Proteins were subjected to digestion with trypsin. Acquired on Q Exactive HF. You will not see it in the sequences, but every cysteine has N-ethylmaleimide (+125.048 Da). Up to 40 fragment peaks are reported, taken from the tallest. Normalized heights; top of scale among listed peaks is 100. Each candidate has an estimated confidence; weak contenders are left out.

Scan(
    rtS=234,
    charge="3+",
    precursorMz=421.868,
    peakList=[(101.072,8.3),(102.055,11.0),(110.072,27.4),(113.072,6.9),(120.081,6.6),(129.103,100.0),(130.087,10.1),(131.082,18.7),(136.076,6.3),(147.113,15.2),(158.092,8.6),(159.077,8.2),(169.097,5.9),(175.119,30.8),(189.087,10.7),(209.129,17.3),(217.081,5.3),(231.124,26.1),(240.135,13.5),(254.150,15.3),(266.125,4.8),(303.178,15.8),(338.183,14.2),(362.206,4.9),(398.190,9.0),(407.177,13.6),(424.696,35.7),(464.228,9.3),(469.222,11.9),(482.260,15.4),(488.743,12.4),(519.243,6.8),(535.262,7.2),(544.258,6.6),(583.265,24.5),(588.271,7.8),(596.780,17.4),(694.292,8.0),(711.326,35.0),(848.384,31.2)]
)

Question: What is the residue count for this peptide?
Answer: A total of 10 residues.

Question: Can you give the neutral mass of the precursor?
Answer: The calculation (m/z − 1.00728) × 3 returns 1262.582 Da.

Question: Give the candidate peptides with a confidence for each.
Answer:
1) ASEKHQNMYR (confidence 99%)

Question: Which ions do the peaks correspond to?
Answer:
  101.072 Q immonium
  102.055 E immonium
  110.072 H immonium
  131.082 a2
  136.076 Y immonium
  158.092 y1-NH3
  159.077 b2
  175.119 y1
  189.087 internal SE-CO
  217.081 internal SE
  266.125 internal HQ
  338.183 y2
  398.190 b7^2
  424.696 y6^2
  469.222 y3
  488.743 y7^2
  535.262 b5-H2O
  544.258 y8-H2O^2
  583.265 y4
  588.271 y9-NH3^2
  596.780 y9^2
  694.292 y5-NH3
  711.326 y5
  848.384 y6

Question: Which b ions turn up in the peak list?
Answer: b2 and b7.